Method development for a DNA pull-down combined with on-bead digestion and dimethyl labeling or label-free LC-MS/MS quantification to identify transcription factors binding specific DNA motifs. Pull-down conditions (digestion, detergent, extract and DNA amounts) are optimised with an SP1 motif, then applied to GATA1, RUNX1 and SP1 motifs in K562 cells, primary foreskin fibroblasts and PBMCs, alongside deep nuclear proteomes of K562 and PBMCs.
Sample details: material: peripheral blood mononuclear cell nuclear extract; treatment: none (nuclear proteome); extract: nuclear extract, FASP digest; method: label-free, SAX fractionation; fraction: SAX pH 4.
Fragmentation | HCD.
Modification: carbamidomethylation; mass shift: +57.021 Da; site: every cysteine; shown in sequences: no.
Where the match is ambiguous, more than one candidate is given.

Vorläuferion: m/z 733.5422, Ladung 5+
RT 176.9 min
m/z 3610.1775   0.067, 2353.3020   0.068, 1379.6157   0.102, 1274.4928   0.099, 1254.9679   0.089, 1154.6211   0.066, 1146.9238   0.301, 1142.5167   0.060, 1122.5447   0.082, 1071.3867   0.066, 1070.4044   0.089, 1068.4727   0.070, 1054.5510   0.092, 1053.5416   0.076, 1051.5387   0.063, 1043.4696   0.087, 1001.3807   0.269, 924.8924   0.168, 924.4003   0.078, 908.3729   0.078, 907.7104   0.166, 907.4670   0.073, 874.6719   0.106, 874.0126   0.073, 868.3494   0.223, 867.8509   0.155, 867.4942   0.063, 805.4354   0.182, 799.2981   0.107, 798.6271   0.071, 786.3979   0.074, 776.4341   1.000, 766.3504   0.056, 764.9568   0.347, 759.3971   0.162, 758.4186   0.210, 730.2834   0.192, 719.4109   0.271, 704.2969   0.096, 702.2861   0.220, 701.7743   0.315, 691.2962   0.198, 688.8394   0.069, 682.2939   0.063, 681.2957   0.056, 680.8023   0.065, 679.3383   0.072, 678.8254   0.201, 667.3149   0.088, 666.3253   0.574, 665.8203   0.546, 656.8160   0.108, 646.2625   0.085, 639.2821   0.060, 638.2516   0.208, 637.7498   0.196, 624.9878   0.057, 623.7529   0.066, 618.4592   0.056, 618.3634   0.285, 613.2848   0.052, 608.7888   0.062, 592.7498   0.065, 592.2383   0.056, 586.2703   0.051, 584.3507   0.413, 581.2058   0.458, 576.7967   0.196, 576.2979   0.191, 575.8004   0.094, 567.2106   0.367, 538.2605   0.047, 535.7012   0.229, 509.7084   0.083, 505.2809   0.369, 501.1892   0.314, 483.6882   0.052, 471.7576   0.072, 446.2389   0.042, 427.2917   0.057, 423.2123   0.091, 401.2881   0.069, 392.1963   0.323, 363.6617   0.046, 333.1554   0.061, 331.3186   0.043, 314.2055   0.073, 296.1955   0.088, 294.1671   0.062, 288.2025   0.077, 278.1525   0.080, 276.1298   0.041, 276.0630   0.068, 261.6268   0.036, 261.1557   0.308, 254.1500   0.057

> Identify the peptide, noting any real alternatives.
RHESESCDCLQGFQIVHSLGGGTGSGMGTLLMNK
Estimated confidence: 99%

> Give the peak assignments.
261.1557 (y2), 392.1963 (y3), 505.2809 (y4), 618.3634 (y5), 719.4109 (y6), 776.4341 (y7), 907.4670 (y8), 1051.5387 (y10), 294.1671 (b2), 423.2123 (b3), 639.2821 (b5), 363.6617 (b6++), 1001.3807 (b8), 501.1892 (b8++), 581.2058 (b9++), 1274.4928 (b10), 637.7498 (b10++), 701.7743 (b11++), 730.2834 (b12++), 867.8509 (b14++), 924.4003 (b15++), 1142.5167 (b19++), 758.4186 (y7-H2O), 759.3971 (y7-NH3), 276.0630 (internal CD), 333.1554 (internal QGF), 446.2389 (internal LQGF), 638.2516 (b10++ isotope), 868.3494 (b14++ isotope)